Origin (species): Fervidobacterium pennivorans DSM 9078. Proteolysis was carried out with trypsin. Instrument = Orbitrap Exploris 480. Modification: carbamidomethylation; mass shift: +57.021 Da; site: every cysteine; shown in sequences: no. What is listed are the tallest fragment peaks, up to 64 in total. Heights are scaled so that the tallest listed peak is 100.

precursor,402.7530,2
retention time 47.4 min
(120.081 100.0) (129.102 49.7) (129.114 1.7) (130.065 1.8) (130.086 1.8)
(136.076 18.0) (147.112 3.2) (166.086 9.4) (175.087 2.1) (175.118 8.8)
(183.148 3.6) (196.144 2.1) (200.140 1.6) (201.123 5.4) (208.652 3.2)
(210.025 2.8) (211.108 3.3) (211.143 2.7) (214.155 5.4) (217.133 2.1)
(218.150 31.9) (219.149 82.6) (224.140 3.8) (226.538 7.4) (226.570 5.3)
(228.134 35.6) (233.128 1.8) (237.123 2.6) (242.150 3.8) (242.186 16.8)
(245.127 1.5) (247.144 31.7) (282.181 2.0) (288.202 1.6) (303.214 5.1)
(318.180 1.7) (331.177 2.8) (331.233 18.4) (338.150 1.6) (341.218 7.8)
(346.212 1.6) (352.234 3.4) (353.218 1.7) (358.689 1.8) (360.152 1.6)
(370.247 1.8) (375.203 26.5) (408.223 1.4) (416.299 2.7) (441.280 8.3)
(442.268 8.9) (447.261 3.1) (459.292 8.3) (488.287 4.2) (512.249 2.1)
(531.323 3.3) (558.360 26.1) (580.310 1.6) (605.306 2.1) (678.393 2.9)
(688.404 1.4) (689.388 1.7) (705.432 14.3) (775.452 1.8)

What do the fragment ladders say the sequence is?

For the precursor at m/z 402.7530 in charge state 2+, the neutral mass is 803.491 Da.

y fragments, read from the C-terminus, starting with one water and one proton (19.018):
y2 218.150: +199.132 = a gap that could be A + K
y3 331.233: +113.083 = L/I
y4 459.292: +128.059 = Q
y5 558.360: +99.068 = V
y6 705.432: +147.072 = F
Gap from the last y ion to MH+: 99.07 = V

For the b series, read from the N-terminus and start from a proton (1.007):
b2 247.144: +246.137 = a gap that could be F + V
b3 346.212: +99.068 = V

What the steps support is VFVQL<199.132>; they leave the rest open. Mass does not tell L from I, so L stands for either.

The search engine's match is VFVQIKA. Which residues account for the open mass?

The gap of 199.132 is KA, calculated 199.132.
The whole peptide comes to 803.491 Da, against 803.491 measured.

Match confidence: high, 99%
Fragment annotation: [(120.081, "immonium F"), (200.140, "y2-H2O"), (201.123, "y2-NH3"), (214.155, "internal QI-CO"), (218.150, "y2"), (219.149, "a2"), (228.134, "internal VQ"), (242.150, "internal QI"), (242.186, "internal IK"), (247.144, "b2"), (331.233, "y3"), (341.218, "internal VQI"), (346.212, "b3"), (353.218, "y6^2"), (370.247, "internal QIK"), (375.203, "internal FVQ"), (441.280, "y4-H2O"), (442.268, "y4-NH3"), (459.292, "y4"), (488.287, "internal FVQI"), (558.360, "y5"), (688.404, "y6-NH3"), (705.432, "y6")]